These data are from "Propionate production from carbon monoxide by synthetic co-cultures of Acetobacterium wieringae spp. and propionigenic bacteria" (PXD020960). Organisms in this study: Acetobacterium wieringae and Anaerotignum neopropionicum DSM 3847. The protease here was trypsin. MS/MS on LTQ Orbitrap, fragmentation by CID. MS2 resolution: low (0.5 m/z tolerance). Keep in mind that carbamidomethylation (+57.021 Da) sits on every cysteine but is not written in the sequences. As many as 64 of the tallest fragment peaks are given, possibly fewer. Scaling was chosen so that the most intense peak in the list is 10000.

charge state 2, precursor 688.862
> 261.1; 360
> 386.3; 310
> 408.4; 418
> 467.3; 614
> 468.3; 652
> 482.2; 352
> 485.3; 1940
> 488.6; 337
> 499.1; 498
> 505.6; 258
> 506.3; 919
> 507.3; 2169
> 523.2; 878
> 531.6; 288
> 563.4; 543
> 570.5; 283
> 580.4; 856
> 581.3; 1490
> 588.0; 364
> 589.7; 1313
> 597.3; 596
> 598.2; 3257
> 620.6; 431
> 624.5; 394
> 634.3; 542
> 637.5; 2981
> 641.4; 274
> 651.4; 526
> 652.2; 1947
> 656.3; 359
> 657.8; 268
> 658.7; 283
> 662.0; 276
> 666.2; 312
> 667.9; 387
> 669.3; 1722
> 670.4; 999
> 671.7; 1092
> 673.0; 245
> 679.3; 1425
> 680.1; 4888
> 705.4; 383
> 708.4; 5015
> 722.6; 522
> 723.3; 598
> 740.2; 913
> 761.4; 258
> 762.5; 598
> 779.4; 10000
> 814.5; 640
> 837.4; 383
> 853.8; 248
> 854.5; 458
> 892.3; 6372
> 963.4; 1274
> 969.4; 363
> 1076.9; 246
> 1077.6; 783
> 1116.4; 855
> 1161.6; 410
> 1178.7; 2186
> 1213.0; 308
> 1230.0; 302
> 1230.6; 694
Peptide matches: {"VVTNAIAANDFNK": 0.99}
Mods: none; Bonds covered: 11 of 12; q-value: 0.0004; Observed mass: 1375.709 Da; Termini: one end was not made by the enzyme; Stretches of unproven order: none
Fragment ions: 261.1 -> y2, 386.3 -> a4, 408.4 -> y3, 467.3 -> b5-H2O, 468.3 -> b5-NH3, 482.2 -> y9²⁺, 485.3 -> b5, 523.2 -> y4, 580.4 -> b6-H2O, 581.3 -> b6-NH3, 589.7 -> y11²⁺, 598.2 -> b6, 637.5 -> y5, 641.4 -> a7, 651.4 -> b7-H2O, 652.2 -> b7-NH3, 669.3 -> b7, 680.1 -> p-H2O²⁺, 708.4 -> y6, 723.3 -> b8-NH3, 740.2 -> b8, 761.4 -> y7-H2O, 779.4 -> y7, 837.4 -> b9-NH3, 854.5 -> b9, 892.3 -> y8, 963.4 -> y9, 969.4 -> b10, 1077.6 -> y10, 1116.4 -> b11, 1161.6 -> y11-NH3, 1178.7 -> y11, 1230.6 -> b12